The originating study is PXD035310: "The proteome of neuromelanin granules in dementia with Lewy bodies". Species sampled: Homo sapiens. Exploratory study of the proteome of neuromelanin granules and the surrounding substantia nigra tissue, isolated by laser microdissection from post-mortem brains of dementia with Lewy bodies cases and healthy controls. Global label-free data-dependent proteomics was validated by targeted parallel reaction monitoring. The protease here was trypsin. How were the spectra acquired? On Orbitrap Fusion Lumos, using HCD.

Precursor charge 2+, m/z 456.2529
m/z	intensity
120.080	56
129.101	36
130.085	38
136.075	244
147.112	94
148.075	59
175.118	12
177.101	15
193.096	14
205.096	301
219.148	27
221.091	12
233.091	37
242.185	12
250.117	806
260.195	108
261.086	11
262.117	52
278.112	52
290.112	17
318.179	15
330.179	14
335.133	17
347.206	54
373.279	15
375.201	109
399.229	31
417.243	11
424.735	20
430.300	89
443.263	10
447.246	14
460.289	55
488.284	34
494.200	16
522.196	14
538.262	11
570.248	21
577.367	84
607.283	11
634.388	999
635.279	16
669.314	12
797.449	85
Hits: {"[Carbamidomethyl]-GYGFGLIK": 0.75}
Observed mass: 910.491 Da
Fragment ions: 147.112 y1 | 260.195 y2 | 373.279 y3 | 430.300 y4 | 577.367 y5 | 634.388 y6 | 797.449 y7 | 399.229 y7²⁺ | 278.112 b2 | 335.133 b3 | 129.101 y1-H2O | 130.085 y1-NH3 | 242.185 y2-H2O | 250.117 a2 | 447.246 parent-H2O²⁺ | 177.101 int. GF-CO | 193.096 int. YG-CO | 205.096 int. GF | 221.091 int. YG | 262.117 int. GFG | 318.179 int. FGL | 375.201 int. GFGL | 120.080 imm(F) | 136.075 imm(Y)